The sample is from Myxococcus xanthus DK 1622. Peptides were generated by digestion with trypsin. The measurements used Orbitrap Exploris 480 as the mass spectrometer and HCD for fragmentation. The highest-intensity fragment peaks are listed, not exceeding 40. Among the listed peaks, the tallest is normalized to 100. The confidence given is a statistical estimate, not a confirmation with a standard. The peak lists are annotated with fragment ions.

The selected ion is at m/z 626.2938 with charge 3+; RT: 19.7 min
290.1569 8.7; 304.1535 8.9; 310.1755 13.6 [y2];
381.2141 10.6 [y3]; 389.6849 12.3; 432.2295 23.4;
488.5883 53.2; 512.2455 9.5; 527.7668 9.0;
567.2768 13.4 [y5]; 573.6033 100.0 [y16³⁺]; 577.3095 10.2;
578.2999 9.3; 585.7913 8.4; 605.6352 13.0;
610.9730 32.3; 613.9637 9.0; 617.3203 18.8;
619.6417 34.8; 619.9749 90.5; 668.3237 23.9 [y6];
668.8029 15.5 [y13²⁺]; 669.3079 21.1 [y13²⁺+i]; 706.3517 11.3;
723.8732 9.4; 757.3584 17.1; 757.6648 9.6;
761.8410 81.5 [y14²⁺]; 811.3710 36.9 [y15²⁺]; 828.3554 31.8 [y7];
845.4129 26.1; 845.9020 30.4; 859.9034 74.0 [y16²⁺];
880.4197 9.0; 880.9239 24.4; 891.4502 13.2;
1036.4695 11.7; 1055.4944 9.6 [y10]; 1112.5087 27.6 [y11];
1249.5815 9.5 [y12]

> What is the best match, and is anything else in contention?
* GTPVWSHGGGLC[+57.0215]TGEAYK 0.99